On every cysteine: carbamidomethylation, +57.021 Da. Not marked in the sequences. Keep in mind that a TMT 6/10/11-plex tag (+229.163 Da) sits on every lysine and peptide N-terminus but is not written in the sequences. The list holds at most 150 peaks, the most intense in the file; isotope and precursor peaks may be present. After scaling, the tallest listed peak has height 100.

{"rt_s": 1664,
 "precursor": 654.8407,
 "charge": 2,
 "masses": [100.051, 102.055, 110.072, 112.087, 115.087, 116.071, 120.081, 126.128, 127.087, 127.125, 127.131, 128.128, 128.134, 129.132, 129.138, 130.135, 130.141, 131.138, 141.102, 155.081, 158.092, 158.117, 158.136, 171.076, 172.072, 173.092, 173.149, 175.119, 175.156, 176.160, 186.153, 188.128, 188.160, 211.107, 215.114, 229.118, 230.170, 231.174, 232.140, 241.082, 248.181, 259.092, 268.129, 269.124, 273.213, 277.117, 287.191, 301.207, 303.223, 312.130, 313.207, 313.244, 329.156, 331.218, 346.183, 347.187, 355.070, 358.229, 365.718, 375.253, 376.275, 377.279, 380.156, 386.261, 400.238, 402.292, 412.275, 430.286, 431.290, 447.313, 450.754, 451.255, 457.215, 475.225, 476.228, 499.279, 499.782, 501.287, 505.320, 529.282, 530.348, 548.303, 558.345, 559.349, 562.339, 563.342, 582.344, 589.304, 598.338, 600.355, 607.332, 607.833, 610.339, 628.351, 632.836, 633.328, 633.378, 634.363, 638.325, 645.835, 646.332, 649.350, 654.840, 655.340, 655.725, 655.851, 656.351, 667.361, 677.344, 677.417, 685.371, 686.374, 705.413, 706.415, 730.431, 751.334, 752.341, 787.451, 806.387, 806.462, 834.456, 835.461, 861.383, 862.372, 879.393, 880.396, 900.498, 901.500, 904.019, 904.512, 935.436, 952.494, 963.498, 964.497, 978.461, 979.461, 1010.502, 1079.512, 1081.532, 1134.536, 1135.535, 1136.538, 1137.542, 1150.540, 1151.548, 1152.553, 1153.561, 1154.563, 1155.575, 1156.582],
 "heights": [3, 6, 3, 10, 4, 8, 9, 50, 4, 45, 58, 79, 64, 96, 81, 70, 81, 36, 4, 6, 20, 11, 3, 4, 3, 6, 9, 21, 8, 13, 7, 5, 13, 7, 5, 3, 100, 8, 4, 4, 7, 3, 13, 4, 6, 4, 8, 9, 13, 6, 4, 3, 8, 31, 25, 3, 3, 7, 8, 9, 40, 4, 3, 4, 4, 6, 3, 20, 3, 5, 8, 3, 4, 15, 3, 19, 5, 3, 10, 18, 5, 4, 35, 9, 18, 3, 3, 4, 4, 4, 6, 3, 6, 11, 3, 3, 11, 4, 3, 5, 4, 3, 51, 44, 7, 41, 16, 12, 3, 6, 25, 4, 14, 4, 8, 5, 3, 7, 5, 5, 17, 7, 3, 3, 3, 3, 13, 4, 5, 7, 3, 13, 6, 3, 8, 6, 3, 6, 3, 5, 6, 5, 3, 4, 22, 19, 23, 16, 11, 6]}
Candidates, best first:
1. TVQFEENGR - 99%
Mods: only the fixed ones | Chemical formula: C53[13C]4H90N15[15N]O19 | Calculated mass: 1307.6673 Da | Error: -0.3 ppm | Explained intensity: 62% | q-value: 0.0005 | Species: Mus musculus | Precursor neutral mass: 1307.667 Da | Order taken from the database: none
Peaks accounted for:
imm(E)	102.055
imm(R-NH3)	112.087
imm(F)	120.081
tag reporter	126.128
tag reporter	127.125
tag reporter	127.131
tag reporter	128.128
tag reporter	128.134
tag reporter	129.132
tag reporter	129.138
tag reporter	130.135
tag reporter	130.141
tag reporter	131.138
y1-NH3	158.092
y1	175.119
y2-NH3	215.114
whole tag	230.170
whole tag 13C	231.174
y2	232.140
a1	303.223
y3-NH3	329.156
b1	331.218
y3	346.183
y3 13C	347.187
a2	402.292
b2-H2O	412.275
b2	430.286
b2 13C	431.290
y4-H2O	457.215
y4	475.225
y4 13C	476.228
a3	530.348
b3	558.345
b3 13C	559.349
precursor-H2O 2+	645.835
precursor-H2O 2+ 13C	646.332
precursor 2+	654.840
precursor 2+ 13C	655.340
a4	677.417
b4	705.413
b4 13C	706.415
y6	751.334
y6 13C	752.341
a5	806.462
b5	834.456
b5 13C	835.461
y7-H2O	861.383
y7-NH3	862.372
y7	879.393
y7 13C	880.396
b6	963.498
b6 13C	964.497
y8	978.461
y8 13C	979.461

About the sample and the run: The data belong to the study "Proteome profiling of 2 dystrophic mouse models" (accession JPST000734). Species: Mus musculus. Proteins were subjected to digestion with trypsin. Spectra from Q Exactive, fragmentation method HCD.